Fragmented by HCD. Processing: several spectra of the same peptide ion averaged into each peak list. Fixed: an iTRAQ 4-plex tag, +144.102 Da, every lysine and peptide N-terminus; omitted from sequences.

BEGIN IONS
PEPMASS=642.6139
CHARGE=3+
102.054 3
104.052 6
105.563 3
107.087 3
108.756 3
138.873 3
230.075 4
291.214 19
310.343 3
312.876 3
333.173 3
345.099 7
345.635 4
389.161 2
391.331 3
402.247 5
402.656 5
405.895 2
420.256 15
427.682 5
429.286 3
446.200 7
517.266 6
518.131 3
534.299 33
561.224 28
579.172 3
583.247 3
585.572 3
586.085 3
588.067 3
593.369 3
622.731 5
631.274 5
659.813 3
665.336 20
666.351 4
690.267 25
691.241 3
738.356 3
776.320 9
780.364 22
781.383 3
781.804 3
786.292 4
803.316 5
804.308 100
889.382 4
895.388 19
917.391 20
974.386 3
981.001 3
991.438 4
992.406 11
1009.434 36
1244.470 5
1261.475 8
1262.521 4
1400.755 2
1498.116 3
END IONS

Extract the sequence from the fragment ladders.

Converting the precursor at m/z 642.6139 (3+) to neutral mass gives 1924.820 Da.

Start at 19.018 (water plus a proton) and follow the y series from the C-terminus:
y1 291.214: +272.196 = K(+144.10)
y2 420.256: +129.042 = E
y3 534.299: +114.043 = N
y4 665.336: +131.037 = M
y5 780.364: +115.028 = D
y6 895.388: +115.024 = D
y7 1009.434: +114.046 = N
From the last y ion to the intact peptide (MH+): 916.39 = a gap, not read here

Beginning at a proton (1.007), read the b ions from the N-terminus:
b? 446.200: +445.193 = a gap that may be D + W, after taking off the terminal +144.10 (this step gives no order)
b? 561.224: +115.024 = D
b? 690.267: +129.043 = E
b? 804.308: +114.041 = N
b? 917.391: +113.083 = L/I

These steps get as far as [445.193 Da]DENLNDDMNEK, leaving the gaps open. Mass does not tell L from I, so L stands for either.

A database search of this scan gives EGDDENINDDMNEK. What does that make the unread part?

445.193: (itraq4)-EGD, 445.193 by calculation
Peptide mass: 1924.820 Da (calculated).

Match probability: 99%
Annotation: Imm-E (102.05) | Imm-M (104.05) | ND internal (230.08) | y1+ (291.21) | y4++ (333.17) | NDD internal (345.10) | y2-H2O+ (402.25) | y2+ (420.26) | b3+ (446.20) | y3-NH3+ (517.27) | y3+ (534.30) | b4+ (561.22) | y4+ (665.34) | b5+ (690.27) | a6+ (776.32) | y5+ (780.36) | b6-H2O+ (786.29) | b6+ (804.31) | y6+ (895.39) | b7+ (917.39) | y7-NH3+ (992.41) | y7+ (1009.43) | b10-NH3+ (1244.47)